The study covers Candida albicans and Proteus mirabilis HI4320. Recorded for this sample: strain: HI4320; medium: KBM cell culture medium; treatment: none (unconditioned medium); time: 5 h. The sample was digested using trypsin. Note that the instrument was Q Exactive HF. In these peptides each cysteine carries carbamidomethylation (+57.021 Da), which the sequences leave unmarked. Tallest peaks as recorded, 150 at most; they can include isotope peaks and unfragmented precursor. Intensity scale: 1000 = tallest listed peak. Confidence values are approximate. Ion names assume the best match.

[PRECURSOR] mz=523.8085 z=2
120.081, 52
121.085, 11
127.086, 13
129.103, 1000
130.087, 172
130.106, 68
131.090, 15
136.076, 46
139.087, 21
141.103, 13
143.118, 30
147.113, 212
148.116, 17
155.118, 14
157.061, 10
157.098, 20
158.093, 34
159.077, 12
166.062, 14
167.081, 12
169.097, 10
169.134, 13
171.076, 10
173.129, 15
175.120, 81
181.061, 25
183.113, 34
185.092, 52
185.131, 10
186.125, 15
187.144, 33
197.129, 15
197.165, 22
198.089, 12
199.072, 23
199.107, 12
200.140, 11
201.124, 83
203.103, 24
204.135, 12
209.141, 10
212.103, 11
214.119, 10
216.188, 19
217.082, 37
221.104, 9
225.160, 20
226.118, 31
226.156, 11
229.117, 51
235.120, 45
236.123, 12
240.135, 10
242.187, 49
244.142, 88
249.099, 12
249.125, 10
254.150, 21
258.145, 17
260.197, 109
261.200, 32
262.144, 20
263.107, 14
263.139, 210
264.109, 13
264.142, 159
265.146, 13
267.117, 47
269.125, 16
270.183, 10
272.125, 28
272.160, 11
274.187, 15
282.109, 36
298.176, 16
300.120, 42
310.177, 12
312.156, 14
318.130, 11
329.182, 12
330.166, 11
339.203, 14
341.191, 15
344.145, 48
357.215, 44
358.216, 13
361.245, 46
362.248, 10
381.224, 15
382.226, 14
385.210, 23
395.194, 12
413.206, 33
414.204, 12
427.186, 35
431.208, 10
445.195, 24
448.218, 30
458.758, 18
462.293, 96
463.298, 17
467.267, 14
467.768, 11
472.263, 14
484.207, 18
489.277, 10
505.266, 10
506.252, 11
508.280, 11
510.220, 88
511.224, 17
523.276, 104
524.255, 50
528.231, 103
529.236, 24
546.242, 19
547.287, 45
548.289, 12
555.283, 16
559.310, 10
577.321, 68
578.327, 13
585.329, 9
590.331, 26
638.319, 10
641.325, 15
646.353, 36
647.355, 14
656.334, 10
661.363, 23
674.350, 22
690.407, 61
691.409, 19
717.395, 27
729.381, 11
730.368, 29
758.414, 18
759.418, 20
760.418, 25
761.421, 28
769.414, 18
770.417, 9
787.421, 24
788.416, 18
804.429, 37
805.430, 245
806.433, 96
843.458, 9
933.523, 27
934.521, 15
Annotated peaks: [(147.11, "y1"), (260.20, "y2"), (361.25, "y3"), (462.29, "y4"), (577.32, "y5"), (690.41, "y6"), (805.43, "y7"), (933.52, "y8"), (467.27, "y8++"), (242.19, "b2"), (357.22, "b3"), (585.33, "b5"), (787.42, "b7"), (129.10, "y1-H2O"), (130.09, "y1-NH3"), (559.31, "y5-H2O"), (458.76, "y8-NH3++"), (225.16, "b2-NH3"), (339.20, "b3-H2O"), (769.41, "b7-H2O"), (385.21, "b7-H2O++"), (300.12, "int(DTT-H2O)"), (312.16, "int(IDT-H2O)"), (318.13, "int(DTT)"), (330.17, "int(IDT)"), (344.15, "int(DID)"), (445.20, "int(DIDT)"), (130.11, "y1-H2O isotope"), (131.09, "y1-NH3 isotope"), (148.12, "y1 isotope"), (261.20, "y2 isotope"), (358.22, "b3 isotope"), (362.25, "y3 isotope"), (463.30, "y4 isotope"), (467.77, "y8++ isotope"), (578.33, "y5 isotope"), (691.41, "y6 isotope"), (770.42, "b7-H2O isotope"), (806.43, "y7 isotope"), (934.52, "y8 isotope")]
Ranked matches:
- LKDIDTTIK, 0.99
Calculated mass: 1045.6019 Da; Intensity explained: 48%; Protein: UDP-N-acetylglucosamine 1-carboxyvinyltransferase (murA, B4EXL1); Order taken from the database: none